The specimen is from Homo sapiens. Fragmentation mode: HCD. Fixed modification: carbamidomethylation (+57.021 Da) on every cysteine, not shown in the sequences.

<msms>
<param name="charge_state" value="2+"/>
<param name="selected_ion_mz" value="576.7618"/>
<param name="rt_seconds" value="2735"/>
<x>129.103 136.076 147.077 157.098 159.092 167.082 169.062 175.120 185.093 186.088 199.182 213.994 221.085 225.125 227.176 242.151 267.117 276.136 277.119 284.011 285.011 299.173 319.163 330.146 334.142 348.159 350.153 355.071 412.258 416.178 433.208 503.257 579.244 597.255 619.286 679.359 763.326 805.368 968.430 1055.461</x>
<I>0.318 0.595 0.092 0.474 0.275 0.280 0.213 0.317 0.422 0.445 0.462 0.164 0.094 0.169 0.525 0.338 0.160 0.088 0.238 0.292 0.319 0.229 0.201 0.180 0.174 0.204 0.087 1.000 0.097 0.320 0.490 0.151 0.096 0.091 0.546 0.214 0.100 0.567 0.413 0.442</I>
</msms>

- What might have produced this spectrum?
  1. PSYWWNGDK	confident, 99%

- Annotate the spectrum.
  129.10 [y1-H2O]; 136.08 [Y immonium]; 157.10 [a2]; 159.09 [W immonium]; 167.08 [b2-H2O]; 185.09 [b2]; 319.16 [y3]; 330.15 [b3-H2O]; 348.16 [b3]; 350.15 [internal YW]; 416.18 [y4-NH3]; 433.21 [y4]; 619.29 [y5]; 805.37 [y6]; 968.43 [y7]; 1055.46 [y8]